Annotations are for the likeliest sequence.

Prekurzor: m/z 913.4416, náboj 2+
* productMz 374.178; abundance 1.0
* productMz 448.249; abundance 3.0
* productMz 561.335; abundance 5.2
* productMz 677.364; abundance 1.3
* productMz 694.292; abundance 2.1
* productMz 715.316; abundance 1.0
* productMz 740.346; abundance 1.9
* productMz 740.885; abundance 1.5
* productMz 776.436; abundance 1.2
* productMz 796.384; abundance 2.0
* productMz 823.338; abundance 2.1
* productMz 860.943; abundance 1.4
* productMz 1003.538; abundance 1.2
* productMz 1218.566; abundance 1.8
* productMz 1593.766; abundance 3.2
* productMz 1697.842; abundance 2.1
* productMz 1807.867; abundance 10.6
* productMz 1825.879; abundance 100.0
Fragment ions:
m/z 1825.879: precursor+
m/z 561.335: y5+
m/z 448.249: y4+
m/z 694.292: b6+
m/z 823.338: b7+
m/z 740.885: y13++
m/z 1003.538: y9+
Shortlist:
- ETDKGYELDVDLPGFK - probable
PTMs: none
Formula: C82H124N18O29
Monoisotopic mass: 1824.8782 Da
Precursor mass error: -5.2 ppm
Bonds covered: 5 of 15
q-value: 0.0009
Neutral mass: 1824.869 Da
Order not fixed by the main ion series: E1-D3, K4-Y6, L8-D11, P13-K16

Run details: Digestion: trypsin.